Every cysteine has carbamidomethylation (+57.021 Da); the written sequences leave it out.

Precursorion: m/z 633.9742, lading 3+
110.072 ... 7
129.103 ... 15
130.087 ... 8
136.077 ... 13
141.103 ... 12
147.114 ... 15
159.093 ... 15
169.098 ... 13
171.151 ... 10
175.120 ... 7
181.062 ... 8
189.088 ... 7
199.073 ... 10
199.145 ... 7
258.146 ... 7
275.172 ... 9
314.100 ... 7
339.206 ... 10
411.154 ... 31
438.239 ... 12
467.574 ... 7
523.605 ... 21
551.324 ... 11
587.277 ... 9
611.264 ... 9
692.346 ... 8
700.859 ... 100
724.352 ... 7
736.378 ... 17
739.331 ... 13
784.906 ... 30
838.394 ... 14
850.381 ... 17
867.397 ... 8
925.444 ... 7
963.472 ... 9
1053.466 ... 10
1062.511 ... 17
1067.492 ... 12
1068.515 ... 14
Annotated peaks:
  700.859 y11++
  411.154 b4-H2O
  784.906 y13++
  523.605 y13+++
  736.378 y12++
  1062.511 y8
  129.103 y1-H2O
  147.114 y1
  838.394 b8
  136.077 immonium Y
  169.098 int(PA)
  141.103 int(PA-CO)
  438.239 y3
  551.324 y4
  199.073 b2-H2O
  339.206 int(PLQ)
  275.172 y2
  587.277 y9-NH3++
  692.346 y11-NH3++
  130.087 y1-NH3
  258.146 y2-NH3
  189.088 a2
  925.444 y7
  110.072 immonium H
  314.100 b3-H2O
Proposed sequence: Q[+0.9840]SDPAPLQHQMDIYQK - 99%
Mods: deamidation on Q1; Molecular formula: C82H126N22O28S; Bond coverage: 9 of 15; Protein match: Transketolase (TKT, P29401); Position in protein: 189-204; Protein's organism: Homo sapiens; Precursor neutral mass: 1898.901 Da; Residues the ladder does not order: Q1-D3, P6-Q8, Q10-D12

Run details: Species: Homo sapiens. Fragmentation mode: HCD.